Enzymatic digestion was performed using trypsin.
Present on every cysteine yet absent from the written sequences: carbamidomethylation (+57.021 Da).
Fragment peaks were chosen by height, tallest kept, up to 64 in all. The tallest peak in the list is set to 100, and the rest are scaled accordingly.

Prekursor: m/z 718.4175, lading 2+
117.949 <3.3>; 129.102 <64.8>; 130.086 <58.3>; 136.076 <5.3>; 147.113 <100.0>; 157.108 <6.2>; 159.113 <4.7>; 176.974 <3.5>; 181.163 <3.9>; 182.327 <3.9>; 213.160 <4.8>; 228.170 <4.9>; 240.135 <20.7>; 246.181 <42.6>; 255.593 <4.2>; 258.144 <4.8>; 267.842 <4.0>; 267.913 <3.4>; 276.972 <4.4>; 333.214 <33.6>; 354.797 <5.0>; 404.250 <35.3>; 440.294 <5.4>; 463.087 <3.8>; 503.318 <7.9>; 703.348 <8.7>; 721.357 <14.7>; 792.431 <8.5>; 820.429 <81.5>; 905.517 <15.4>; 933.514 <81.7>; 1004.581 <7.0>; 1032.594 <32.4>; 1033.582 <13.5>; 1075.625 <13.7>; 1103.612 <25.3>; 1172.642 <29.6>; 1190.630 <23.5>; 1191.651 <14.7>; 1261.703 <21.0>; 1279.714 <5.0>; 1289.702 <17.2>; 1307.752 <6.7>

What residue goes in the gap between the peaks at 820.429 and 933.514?
The spacing comes out at 113.085. That corresponds to leucine or isoleucine (L/I), residue mass 113.084.

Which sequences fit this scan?
1) RYASVGSVIVASVK (near certain, 99%)

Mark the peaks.
129.102	y1-H2O
130.086	y1-NH3
136.076	imm(Y)
147.113	y1
213.160	internal VI
228.170	y2-H2O
240.135	internal ASV-H2O
246.181	y2
258.144	internal ASV
333.214	y3
404.250	y4
503.318	y5
703.348	b7-H2O
721.357	b7
792.431	a8
820.429	b8
905.517	a9
933.514	b9
1004.581	a10
1032.594	b10
1075.625	a11
1103.612	b11
1172.642	b12-H2O
1190.630	b12
1261.703	y13-H2O
1279.714	y13
1289.702	b13